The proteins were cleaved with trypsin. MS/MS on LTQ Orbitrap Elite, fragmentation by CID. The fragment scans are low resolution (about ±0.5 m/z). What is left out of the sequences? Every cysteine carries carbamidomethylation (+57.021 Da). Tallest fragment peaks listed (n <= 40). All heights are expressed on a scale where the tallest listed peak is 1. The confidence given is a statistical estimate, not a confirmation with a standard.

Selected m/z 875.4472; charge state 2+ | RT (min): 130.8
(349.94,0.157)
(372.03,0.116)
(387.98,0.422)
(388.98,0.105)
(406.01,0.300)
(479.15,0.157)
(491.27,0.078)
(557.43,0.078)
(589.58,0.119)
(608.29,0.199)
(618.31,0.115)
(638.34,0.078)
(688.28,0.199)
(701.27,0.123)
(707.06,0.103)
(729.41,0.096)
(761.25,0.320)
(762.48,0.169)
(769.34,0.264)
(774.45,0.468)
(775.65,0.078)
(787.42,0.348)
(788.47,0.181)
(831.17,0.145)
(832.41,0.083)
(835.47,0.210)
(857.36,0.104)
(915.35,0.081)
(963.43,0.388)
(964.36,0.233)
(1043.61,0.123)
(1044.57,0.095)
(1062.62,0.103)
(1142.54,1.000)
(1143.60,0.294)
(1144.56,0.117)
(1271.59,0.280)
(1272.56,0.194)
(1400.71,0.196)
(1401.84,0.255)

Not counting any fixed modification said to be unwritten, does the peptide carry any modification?
Yes. The peptide carries the following: oxidation on M14.

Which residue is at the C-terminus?
The residue is alanine (A).

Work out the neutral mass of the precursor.
1748.880 Da. Working: subtract the proton mass 1.00728 from the m/z, then multiply by 2.

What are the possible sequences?
VVMTADAVKQVEEM(ox)LA (firm, 99%)

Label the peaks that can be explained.
349.94 [y3]; 479.15 [y4]; 608.29 [y5]; 688.28 [b7]; 707.06 [y6]; 769.34 [b8-H2O]; 774.45 [b14++]; 787.42 [b8]; 788.47 [b8 isotope]; 831.17 [b15++]; 835.47 [y7]; 915.35 [b9]; 963.43 [y8]; 964.36 [y8 isotope]; 1043.61 [b10]; 1044.57 [b10 isotope]; 1062.62 [y9]; 1142.54 [b11]; 1143.60 [b11 isotope]; 1271.59 [b12]; 1272.56 [b12 isotope]; 1400.71 [b13]